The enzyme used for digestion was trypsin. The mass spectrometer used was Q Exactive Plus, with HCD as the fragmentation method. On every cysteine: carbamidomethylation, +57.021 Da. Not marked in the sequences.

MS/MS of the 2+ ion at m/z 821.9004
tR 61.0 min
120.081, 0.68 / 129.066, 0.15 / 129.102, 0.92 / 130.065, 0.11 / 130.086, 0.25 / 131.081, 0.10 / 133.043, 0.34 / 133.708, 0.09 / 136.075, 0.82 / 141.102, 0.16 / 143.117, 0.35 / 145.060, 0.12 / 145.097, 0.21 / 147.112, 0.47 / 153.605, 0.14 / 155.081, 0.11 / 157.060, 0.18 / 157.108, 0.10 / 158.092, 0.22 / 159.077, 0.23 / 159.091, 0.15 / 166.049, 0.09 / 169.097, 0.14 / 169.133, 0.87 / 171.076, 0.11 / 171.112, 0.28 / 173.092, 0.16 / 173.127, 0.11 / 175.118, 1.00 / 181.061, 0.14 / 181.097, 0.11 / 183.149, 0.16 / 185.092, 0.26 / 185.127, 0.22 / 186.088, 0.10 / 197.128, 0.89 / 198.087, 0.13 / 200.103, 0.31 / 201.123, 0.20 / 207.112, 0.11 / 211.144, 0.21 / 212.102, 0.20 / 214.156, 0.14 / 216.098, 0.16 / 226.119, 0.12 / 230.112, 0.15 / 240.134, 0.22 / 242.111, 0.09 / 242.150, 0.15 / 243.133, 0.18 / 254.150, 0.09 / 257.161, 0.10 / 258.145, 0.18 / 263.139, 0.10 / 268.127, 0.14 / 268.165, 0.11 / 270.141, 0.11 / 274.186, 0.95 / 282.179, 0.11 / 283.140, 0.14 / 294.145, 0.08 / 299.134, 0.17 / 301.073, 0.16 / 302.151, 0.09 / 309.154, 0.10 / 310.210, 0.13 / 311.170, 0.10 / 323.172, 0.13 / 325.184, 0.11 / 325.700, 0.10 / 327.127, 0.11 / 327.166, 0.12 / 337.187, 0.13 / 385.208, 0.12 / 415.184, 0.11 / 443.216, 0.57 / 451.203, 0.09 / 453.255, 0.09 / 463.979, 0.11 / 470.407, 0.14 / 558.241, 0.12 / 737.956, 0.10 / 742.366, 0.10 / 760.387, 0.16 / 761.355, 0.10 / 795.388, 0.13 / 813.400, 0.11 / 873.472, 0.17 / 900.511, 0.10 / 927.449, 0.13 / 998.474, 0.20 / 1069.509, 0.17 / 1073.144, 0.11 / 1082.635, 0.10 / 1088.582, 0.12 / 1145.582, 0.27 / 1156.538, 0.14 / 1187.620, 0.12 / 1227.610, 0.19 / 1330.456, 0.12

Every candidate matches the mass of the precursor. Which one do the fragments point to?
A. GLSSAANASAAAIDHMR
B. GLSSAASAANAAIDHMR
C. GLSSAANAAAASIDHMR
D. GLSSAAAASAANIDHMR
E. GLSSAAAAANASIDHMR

Candidate B. Compare the matched b and y ions: 9 for A, 12 for B, 7 for C, 8 for D and 7 for E.

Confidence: secure
Fragment ions:
143.117 → a2
157.108 → y1-18
158.092 → y1-17
171.112 → b2
175.118 → y1
212.102 → int SAA-18
230.112 → int SAA
240.134 → b3-18
258.145 → b3
327.166 → b4-18
443.216 → y3
558.241 → y4
742.366 → y6
795.388 → y7-18
813.400 → y7
927.449 → y8
998.474 → y9
1069.509 → y10
1156.538 → y11
1227.610 → y12